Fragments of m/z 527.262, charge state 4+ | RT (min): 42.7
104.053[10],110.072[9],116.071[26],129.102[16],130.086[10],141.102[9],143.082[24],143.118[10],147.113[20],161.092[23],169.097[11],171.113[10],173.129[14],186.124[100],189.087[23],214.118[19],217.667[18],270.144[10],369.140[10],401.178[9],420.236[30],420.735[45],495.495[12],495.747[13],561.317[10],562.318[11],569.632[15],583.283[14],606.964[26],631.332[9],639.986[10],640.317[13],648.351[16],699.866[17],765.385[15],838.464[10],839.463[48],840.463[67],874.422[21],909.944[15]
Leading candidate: STVASMMHRQETVECLRK (prob. 0.90)
Mods: none
Elemental formula: C85H148N28O28S3
Monoisotopic mass: 2105.0180 Da
Intensity explained: 35%
Organism: Mus musculus
Observed mass: 2105.019 Da
Ions assigned:
104.053[10] <imm. M>,110.072[9] <imm. H>,116.071[26] <?>,129.102[16] <y1-H2O>,130.086[10] <y1-NH3>,141.102[9] <?>,143.082[24] <?>,143.118[10] <?>,147.113[20] <y1>,161.092[23] <a2>,169.097[11] <?>,171.113[10] <?>,173.129[14] <?>,186.124[100] <?>,189.087[23] <b2>,214.118[19] <?>,217.667[18] <?>,270.144[10] <b3-H2O>,369.140[10] <?>,401.178[9] <?>,420.236[30] <?>,420.735[45] <?>,495.495[12] <?>,495.747[13] <?>,561.317[10] <?>,562.318[11] <?>,569.632[15] <?>,583.283[14] <y14^3>,606.964[26] <y15^3>,631.332[9] <y10^2>,639.986[10] <y16^3>,640.317[13] <y16^3 iso1>,648.351[16] <y5>,699.866[17] <y11^2>,765.385[15] <y12^2>,838.464[10] <?>,839.463[48] <?>,840.463[67] <?>,874.422[21] <y14^2>,909.944[15] <y15^2>

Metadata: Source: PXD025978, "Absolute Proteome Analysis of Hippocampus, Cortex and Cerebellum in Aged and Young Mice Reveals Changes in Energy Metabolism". The origin of the sample is Mus musculus. The sample: strain: C57BL/10J; extract: SDS lysate, MED FASP LysC and trypsin digest. The protease here was trypsin. Instrument: Q Exactive HF (fragmentation by HCD).